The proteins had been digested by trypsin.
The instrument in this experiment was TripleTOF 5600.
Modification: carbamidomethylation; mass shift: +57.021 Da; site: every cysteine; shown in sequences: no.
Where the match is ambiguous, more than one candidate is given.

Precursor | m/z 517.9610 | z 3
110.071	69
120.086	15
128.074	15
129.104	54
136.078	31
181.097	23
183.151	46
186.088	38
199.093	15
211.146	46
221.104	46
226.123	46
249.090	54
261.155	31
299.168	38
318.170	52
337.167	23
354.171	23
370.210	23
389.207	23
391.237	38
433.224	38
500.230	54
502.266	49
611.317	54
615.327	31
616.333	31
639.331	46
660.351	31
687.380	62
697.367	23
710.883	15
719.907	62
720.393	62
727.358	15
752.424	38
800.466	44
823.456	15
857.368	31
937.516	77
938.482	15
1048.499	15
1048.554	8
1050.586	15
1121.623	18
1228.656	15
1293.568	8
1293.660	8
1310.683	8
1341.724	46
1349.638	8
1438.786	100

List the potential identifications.
IPLYQHIANLAGNK, confident

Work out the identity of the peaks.
imm. H = 110.07; y1-H2O = 129.10; imm. Y = 136.08; a2 = 183.15; b2 = 211.15; y2 = 261.16; int ANLA = 370.21; y4 = 389.21; int PLYQ = 502.27; y6 = 616.33; int PLYQH = 639.33; y7 = 687.38; y13²⁺ = 719.91; y8 = 800.47; y9 = 937.52; y10-NH3 = 1048.55; b9 = 1050.59; y11 = 1228.66; y12 = 1341.72; y13 = 1438.79